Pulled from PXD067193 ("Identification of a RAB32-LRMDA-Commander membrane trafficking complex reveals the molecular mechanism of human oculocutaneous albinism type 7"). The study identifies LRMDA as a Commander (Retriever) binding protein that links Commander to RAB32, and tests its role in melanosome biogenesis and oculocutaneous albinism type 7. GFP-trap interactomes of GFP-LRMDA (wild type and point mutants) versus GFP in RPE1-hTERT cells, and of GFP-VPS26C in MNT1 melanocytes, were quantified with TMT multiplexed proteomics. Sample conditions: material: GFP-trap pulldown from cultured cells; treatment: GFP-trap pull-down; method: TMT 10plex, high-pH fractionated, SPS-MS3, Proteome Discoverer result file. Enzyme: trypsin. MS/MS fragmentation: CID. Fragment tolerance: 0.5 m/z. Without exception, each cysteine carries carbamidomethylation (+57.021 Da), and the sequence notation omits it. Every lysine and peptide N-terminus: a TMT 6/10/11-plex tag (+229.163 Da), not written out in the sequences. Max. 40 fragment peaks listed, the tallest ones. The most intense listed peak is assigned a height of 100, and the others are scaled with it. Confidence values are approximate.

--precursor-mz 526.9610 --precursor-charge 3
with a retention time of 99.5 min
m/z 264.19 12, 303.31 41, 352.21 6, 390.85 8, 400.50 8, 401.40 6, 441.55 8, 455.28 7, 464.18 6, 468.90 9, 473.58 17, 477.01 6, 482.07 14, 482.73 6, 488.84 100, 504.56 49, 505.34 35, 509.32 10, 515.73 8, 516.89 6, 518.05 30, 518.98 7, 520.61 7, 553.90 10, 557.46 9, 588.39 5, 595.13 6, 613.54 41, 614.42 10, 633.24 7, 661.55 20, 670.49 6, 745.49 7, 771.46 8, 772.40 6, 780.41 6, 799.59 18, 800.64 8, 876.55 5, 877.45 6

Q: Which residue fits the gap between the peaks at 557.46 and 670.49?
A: The difference is 113.03, which corresponds to leucine or isoleucine (L/I), residue mass 113.08.

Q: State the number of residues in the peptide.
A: Its length is 11 residues.

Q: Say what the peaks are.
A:
505.34  y4+
633.24  y5+ +Q
780.41  y6+ +F
390.85  y6++
455.28  y7++ +E
557.46  b3+ +TLL
670.49  b4+ +L
799.59  b5+ +E
400.50  b5++
595.13  b8++ +FQN
303.31  a1+
800.64  b5+ iso1

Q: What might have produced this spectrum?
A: TLLLEFQNESR, probability 0.99

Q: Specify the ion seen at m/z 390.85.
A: m/z 390.85 is identified as y6++, representing the last 6 residues (FQNESR), charge 2+.

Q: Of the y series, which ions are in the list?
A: y4, y5, y6 and y7.

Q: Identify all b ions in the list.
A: b3, b4, b5 and b8.